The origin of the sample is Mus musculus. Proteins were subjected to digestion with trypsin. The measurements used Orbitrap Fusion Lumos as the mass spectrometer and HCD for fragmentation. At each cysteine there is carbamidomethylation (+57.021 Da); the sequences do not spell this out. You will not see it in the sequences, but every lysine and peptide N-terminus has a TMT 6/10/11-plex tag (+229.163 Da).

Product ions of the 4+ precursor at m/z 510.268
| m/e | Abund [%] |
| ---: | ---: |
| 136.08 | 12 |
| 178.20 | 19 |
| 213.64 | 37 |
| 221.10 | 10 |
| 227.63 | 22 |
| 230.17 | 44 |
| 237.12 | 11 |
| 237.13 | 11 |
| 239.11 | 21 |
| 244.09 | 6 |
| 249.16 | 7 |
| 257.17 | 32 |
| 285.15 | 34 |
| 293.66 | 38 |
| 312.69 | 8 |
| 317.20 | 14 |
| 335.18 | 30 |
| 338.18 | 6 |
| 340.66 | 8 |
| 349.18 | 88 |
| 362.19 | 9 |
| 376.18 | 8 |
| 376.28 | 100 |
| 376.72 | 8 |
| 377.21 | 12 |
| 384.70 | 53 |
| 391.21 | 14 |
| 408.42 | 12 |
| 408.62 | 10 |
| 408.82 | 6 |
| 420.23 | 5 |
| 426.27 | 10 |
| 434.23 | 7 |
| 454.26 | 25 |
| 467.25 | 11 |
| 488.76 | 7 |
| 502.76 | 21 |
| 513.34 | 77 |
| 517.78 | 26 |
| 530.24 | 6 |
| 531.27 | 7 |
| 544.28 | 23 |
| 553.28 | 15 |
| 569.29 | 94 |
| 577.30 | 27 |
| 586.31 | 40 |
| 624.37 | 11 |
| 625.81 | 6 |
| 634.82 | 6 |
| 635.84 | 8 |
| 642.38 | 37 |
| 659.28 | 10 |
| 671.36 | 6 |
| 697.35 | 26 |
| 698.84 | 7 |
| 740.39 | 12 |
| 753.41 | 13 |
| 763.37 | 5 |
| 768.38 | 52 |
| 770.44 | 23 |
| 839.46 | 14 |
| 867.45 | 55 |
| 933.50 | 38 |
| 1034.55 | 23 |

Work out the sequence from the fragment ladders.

The precursor has m/z 510.268 and charge 4+, which gives a neutral mass of 2037.043 Da.

Stepping through the y ions from the C-terminus, beginning from water plus a proton (19.018):
y1 376.28: +357.26 = K(+229.16)
y2 513.34: +137.06 = H
y3 642.38: +129.04 = E
y4 770.44: +128.06 = Q
y5 933.50: +163.06 = Y
y6 1034.55: +101.05 = T
The whole peptide (MH+) lies 1003.50 above the last y ion, matching a stretch that the mass alone does not identify

The b ladder begins at 1.007 (a proton) and is read from the N-terminus:
b1 317.20: +316.19 = S with the terminal +229.16
b2 454.26: +137.06 = H
b3 569.29: +115.03 = D
b4 697.35: +128.06 = Q
b5 768.38: +71.03 = A
b6 867.45: +99.07 = V

b 867.45 plus y 1034.55 differs from the neutral mass plus two protons by 137.06 = H

With a calculated mass of 2037.043 Da, SHDQAVHTYQEHK is the matched peptide.

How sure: almost certain, 99%
Peaks accounted for: 376.28: y(1), 569.29: b(3), 349.18: b(4)^2, 513.34: y(2), 867.45: b(6), 384.70: b(5)^2, 768.38: b(5), 230.17: whole tag, 586.31: y(7)^2, 933.50: y(5), 642.38: y(3), 285.15: b(3)^2, 257.17: y(2)^2, 577.30: y(7)-H2O^2, 517.78: y(6)^2, 697.35: b(4), 454.26: b(2), 1034.55: y(6), 770.44: y(4), 544.28: b(8)-H2O^2, 227.63: b(2)^2, 239.11: int. HT, 502.76: b(7)^2, 553.28: b(8)^2, 839.46: a(6), 391.21: y(7)^3, 317.20: b(1), 753.41: y(4)-NH3, 740.39: a(5), 136.08: immonium Y, 377.21: y(4)-NH3^2, 237.13: int. VH, 624.37: y(3)-H2O, 467.25: y(5)^2, 221.10: int. HT-H2O, 426.27: a(2), 340.66: b(4)-NH3^2, 376.72: y(4)-H2O^2, 635.84: y(8)^2, 376.18: b(5)-NH3^2, 312.69: y(3)-H2O^2, 434.23: b(6)^2, 698.84: b(10)^2, 634.82: b(9)^2, 244.09: int. DQ, 625.81: b(9)-H2O^2, 671.36: y(9)^2, 530.24: int. HTYQ, 338.18: int. VHT, 763.37: b(11)^2